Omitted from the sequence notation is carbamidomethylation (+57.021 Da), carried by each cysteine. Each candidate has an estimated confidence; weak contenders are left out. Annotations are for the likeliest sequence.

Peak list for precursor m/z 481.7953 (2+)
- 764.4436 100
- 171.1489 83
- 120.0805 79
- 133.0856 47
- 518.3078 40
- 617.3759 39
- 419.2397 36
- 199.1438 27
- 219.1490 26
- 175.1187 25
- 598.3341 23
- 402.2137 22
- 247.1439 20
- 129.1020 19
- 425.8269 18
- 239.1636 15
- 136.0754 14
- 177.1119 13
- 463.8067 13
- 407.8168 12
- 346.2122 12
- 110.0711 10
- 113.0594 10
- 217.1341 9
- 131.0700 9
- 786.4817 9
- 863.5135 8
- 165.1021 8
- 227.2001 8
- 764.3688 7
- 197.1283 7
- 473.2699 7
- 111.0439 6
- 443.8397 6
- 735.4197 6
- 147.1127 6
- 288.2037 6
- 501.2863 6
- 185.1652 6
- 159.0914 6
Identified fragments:
ion	m/z
y1 +R	175.1187
y3 +PF	419.2397
y4 +V	518.3078
y5 +V	617.3759
y6 +F	764.4436
y7 +V	863.5135
b2 +VV	199.1438
b3 +F	346.2122
y3-NH3	402.2137
y4-NH3	501.2863
a2	171.1489
internal VP	197.1283
internal VF-CO	219.1490
internal VF	247.1439
Imm-F	120.0805
Best candidate: VVFVVPFR (prob. 99%)
Modified residues: none
Elemental formula: C49H75N11O9
Calculated monoisotopic mass: 961.5749 Da
Intensity explained: 64%
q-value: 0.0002
Neutral mass: 961.576 Da

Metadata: Material from Drosophila melanogaster was analysed. Experimental condition: material: ovary; extract: streptavidin-enriched biotinylated peptides. The enzyme used for digestion was trypsin. Mass spectrometer Orbitrap Eclipse, fragmentation HCD.